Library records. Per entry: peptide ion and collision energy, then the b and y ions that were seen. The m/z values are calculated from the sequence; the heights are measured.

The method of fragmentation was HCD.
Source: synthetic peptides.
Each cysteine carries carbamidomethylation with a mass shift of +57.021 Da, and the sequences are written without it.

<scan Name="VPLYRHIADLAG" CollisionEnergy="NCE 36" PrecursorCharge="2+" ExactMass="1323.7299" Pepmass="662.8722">
<mass_to_charge>147.076 197.128 310.213 383.722 440.264 475.782 533.296 589.838 629.377 696.367 766.436 852.469 879.520 1015.532 1065.584 1128.616 1225.669</mass_to_charge>
<height>21 32 4 8 7 13 100 9 17 5 49 14 11 21 69 35 23</height>
<assignment>"y2+" "b2+" "b3+" "b6++" "b7++" "b8++" "b9++" "b10++" "b5+" "y7+" "b6+" "y8+" "b7+" "y9+" "b9+" "y10+" "y11+"</assignment>
</scan>

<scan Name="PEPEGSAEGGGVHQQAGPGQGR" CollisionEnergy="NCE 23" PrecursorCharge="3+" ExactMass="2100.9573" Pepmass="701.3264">
<mass_to_charge>227.103 324.155 453.198 510.219 514.273 518.258 571.295 597.251 602.765 642.332 653.324 666.794 668.289 717.845 730.824 753.364 766.342 770.390 796.880 825.391 889.912 938.438 1002.960</mass_to_charge>
<height>49 1 4 1 2 3 2 1 1 1 9 1 1 5 2 5 2 2 3 12 3 100 2</height>
<assignment>"b2+" "b3+" "b4+" "b5+" "y5+" "y10++" "y6+" "b6+" "b13++" "y7+" "y14++" "b14++" "b7+" "y15++" "b15++" "y16++" "b16++" "y8+" "y17++" "y18++" "y19++" "y20++" "y21++"</assignment>
</scan>

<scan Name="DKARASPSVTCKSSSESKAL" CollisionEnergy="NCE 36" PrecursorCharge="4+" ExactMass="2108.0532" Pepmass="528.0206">
<mass_to_charge>132.102 203.139 244.129 315.166 315.172 331.234 363.698 407.214 418.266 456.749 463.570 494.249 507.272 542.305 548.769 599.293 622.651 629.337 634.341 648.827 692.343 721.373 781.883 808.405 813.421 912.490</mass_to_charge>
<height>74 80 23 38 38 32 42 56 40 46 22 20 54 23 53 100 69 74 40 43 37 40 21 58 61 42</height>
<assignment>"y1+" "y2+" "b2+" "b3+" "b6++" "y3+" "b7++" "b8++" "y4+" "b9++" "b13+++" "y14+++" "b10++" "b5+" "y10++" "y11++" "y18+++" "b6+" "y6+" "y12++" "y13++" "y7+" "b15++" "y8+" "b8+" "b9+"</assignment>
</scan>

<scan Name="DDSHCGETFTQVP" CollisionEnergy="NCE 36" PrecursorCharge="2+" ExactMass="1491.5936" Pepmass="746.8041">
<mass_to_charge>116.071 215.139 451.651 455.152 615.183 801.247 902.294 1049.363 1278.469</mass_to_charge>
<height>100 24 14 21 18 58 41 19 12</height>
<assignment>"y1+" "y2+" "b8++" "b4+" "b5+" "b7+" "b8+" "b9+" "b11+"</assignment>
</scan>

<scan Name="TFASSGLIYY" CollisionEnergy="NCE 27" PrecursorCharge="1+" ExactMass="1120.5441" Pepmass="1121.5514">
<mass_to_charge>249.123 320.160 345.145 407.193 551.246 664.330 715.366 777.414 940.477</mass_to_charge>
<height>13 15 21 8 29 100 6 58 20</height>
<assignment>"b2+" "b3+" "y2+" "b4+" "b6+" "b7+" "y6+" "b8+" "b9+"</assignment>
</scan>

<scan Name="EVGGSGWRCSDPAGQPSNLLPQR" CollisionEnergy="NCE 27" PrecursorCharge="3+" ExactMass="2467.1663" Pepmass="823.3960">
<mass_to_charge>175.119 229.118 400.230 462.767 513.314 626.398 639.352 680.291 708.802 740.441 772.831 827.473 898.447 924.526 978.437 1019.997 1109.606 1120.535 1191.485 1277.696 1359.575 1416.596 1544.655</mass_to_charge>
<height>4 8 41 53 14 5 12 6 4 8 13 8 3 100 7 3 16 21 22 3 5 6 13</height>
<assignment>"y1+" "b2+" "y3+" "y8++" "y4+" "y5+" "y12++" "b13++" "b14++" "y6+" "b15++" "y7+" "y16++" "y8+" "b19++" "y18++" "y10+" "y21++" "b11+" "y12+" "b13+" "b14+" "b15+"</assignment>
</scan>